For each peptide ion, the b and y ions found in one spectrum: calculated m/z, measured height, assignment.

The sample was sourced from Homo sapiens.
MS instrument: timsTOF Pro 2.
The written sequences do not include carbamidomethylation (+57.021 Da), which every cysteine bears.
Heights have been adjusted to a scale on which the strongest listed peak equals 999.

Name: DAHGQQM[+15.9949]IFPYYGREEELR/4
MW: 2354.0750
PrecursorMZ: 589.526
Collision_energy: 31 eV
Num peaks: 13
288.203 267 y2+
319.138 275 b6++
417.246 58 y3+
449.198 297 b8++
509.210 310 b5+
546.288 247 y4+
607.794 288 y9++
637.269 145 b6+
656.320 999 y10++
729.854 245 y11++
784.304 256 b7+
786.396 433 y12++
897.388 200 b8+

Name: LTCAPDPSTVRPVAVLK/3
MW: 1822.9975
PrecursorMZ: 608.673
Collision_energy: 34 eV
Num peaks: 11
260.197 210 y2+
359.265 36 y3+
375.170 164 b3+
583.866 999 y11++
626.424 97 y6+
641.380 200 y12++
689.906 187 y13++
725.425 175 y14++
805.440 132 y15++
842.371 128 b8+
943.419 137 b9+

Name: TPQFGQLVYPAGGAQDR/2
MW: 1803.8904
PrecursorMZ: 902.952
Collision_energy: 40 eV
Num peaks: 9
474.235 472 b4+
531.256 999 b5+
659.315 533 b6+
674.322 746 y7+
771.374 911 y8+
772.399 483 b7+
871.467 478 b8+
1033.506 324 y10+
1146.590 659 y11+

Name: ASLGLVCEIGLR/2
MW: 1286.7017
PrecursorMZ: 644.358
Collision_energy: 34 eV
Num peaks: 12
329.182 974 b4+
345.224 999 y3+
442.266 659 b5+
458.309 698 y4+
541.334 553 b6+
587.351 540 y5+
747.382 899 y6+
846.450 402 y7+
959.534 704 y8+
1016.556 741 y9+
1113.597 804 b11+
1129.640 685 y10+

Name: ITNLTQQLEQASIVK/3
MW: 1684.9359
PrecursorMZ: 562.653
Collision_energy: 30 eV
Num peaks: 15
246.181 986 y2+
329.182 912 b3+
442.266 951 b4+
446.297 526 y4+
517.334 417 y5+
543.314 821 b5+
622.846 678 y11++
645.393 999 y6+
671.372 634 b6+
736.409 803 y13++
774.436 664 y7+
799.431 608 b7+
887.520 530 y8+
912.515 278 b8+
1041.557 399 b9+

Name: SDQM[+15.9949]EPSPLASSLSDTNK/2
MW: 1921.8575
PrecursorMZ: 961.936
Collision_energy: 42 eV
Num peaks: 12
362.203 638 y3+
478.160 769 b4+
564.262 933 y5+
607.203 973 b5+
764.378 900 y7+
851.411 519 y8+
888.340 638 b8+
922.448 999 y9+
1001.424 513 b9+
1072.462 651 b10+
1159.494 552 b11+
1316.669 427 y13+

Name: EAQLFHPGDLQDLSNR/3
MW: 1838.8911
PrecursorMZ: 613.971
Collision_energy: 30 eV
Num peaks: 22
289.162 231 y2+
302.656 234 y5++
329.146 248 b3+
376.194 337 y3+
489.278 280 y4+
554.775 259 b10++
557.778 497 y10++
604.305 999 y5+
618.804 194 b11++
626.307 683 y11++
699.842 490 y12++
726.357 166 b6+
732.363 513 y6+
756.384 527 y13++
820.413 529 y14++
845.448 178 y7+
855.932 174 y15++
960.474 102 y8+
995.458 155 b9+
1017.496 125 y9+
1108.542 284 b10+
1114.549 118 y10+